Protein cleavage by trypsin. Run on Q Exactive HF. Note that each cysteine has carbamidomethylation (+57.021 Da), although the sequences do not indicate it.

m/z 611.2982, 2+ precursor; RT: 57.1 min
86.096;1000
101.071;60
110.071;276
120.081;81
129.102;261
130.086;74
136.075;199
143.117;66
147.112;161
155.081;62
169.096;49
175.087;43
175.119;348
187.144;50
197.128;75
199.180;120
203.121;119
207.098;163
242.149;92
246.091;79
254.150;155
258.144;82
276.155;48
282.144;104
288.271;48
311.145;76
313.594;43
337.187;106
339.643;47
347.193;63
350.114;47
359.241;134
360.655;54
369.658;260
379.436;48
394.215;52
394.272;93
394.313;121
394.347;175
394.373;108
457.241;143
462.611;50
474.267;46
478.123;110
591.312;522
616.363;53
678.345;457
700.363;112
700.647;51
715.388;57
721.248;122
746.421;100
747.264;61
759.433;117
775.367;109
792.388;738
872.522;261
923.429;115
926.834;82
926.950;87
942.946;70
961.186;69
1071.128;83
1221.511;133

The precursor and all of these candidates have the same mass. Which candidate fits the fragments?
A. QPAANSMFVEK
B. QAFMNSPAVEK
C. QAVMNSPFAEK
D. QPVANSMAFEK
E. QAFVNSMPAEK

Option C, QAVMNSPFAEK. How many b and y ions does each candidate match? 2 for A, 2 for B, 7 for C, 2 for D and 3 for E.

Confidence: confident, 99%
Fragment annotation: 147.112 (y1) | 276.155 (y2) | 347.193 (y3) | 591.312 (y5) | 678.345 (y6) | 792.388 (y7) | 923.429 (y8) | 129.102 (y1-H2O) | 130.086 (y1-NH3) | 258.144 (y2-H2O) | 775.367 (y7-NH3) | 282.144 (b3-NH3) | 101.071 (a1) | 120.081 (immonium F)